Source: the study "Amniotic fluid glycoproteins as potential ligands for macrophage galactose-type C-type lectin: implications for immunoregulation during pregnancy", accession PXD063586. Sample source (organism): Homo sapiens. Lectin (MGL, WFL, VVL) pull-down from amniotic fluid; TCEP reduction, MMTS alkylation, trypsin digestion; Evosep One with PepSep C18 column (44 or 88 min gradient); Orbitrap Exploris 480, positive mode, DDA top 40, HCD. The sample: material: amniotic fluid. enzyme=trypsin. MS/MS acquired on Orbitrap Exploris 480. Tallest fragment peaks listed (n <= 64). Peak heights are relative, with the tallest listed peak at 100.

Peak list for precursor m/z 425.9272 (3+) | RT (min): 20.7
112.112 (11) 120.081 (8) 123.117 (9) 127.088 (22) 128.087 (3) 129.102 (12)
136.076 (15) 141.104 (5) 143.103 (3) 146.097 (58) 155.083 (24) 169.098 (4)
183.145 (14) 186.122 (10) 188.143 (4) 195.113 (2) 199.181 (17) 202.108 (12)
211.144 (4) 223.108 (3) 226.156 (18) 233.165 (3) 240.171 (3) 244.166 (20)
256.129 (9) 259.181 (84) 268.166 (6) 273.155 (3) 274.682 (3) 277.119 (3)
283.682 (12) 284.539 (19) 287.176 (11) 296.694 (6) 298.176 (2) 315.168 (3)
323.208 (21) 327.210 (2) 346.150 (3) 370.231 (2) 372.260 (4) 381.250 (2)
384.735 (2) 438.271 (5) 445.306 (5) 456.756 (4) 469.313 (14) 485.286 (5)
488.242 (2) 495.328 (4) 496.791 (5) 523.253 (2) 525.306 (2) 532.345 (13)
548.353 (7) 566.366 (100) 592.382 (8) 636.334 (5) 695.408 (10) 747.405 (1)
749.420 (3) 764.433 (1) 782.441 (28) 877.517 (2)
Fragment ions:
532.345 → y4
695.408 → y5 +Y
782.441 → y6 +S
496.791 → y8^2 +PL
525.306 → y9^2 +G
381.250 → b4
129.102 → y1-H2O
764.433 → y6-H2O
877.517 → y7-H2O
199.181 → a2
136.076 → Imm-Y
Leading candidate: ILGPLSYSK[+57.0215]IK
Confidence in the match: 0.35
Alternatives: another sequence or form (0.65)
Observed mass: 1274.760 Da